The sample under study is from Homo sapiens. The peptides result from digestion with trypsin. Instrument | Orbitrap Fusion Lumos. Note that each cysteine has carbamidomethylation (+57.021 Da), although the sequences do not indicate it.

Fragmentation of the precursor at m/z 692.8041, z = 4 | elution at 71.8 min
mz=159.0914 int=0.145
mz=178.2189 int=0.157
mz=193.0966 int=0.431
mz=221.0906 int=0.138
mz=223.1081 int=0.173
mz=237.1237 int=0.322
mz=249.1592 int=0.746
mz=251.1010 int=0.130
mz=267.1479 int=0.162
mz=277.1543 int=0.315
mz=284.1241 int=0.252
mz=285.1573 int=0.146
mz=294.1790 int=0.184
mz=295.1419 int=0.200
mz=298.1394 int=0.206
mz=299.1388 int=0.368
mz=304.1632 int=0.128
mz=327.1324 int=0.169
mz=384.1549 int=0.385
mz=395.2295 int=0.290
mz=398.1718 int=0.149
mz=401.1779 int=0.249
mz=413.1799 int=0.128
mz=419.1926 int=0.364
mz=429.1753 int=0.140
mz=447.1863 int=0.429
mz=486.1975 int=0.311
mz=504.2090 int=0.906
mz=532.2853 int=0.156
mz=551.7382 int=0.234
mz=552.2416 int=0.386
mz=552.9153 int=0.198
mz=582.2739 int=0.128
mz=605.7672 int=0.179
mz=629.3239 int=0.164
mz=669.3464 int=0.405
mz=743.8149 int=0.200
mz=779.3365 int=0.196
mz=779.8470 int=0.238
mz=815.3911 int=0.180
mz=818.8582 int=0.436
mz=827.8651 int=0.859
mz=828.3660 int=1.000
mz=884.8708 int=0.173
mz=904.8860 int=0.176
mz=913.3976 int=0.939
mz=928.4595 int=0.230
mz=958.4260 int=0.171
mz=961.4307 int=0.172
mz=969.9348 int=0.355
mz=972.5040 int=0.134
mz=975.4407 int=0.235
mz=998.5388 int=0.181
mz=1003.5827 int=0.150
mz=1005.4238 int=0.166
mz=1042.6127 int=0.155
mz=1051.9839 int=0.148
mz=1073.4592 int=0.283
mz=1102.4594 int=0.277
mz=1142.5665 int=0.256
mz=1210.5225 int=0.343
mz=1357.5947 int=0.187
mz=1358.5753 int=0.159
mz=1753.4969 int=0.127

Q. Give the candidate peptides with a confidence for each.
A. [-17.0265]-QATYGYYLGNPAEFHDSSDHHTFK
Conf.: near certain, 99%

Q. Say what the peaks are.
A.
ion	m/z
internal-YG-CO	193.0966
internal-YG	221.0906
y2-NH3	277.1543
b3	284.1241
internal-LGN	285.1573
y2	294.1790
internal-PAE	298.1394
internal-YY-CO	299.1388
internal-YY	327.1324
internal-YGY	384.1549
y3	395.2295
a4	419.1926
b4-H2O	429.1753
b4	447.1863
b5-H2O	486.1975
b5	504.2090
y4	532.2853
y14(3+)	552.2416
y10(2+)	605.7672
y5	669.3464
y12(2+)	743.8149
y13(2+)	779.3365
y14-H2O(2+)	818.8582
y14(2+)	827.8651
y14(2+) isotope	828.3660
y15(2+)	884.8708
y16-NH3(2+)	904.8860
y16(2+)	913.3976
y8	958.4260
y17-NH3(2+)	961.4307
y17(2+)	969.9348
y9	1073.4592
y10	1210.5225
y11	1357.5947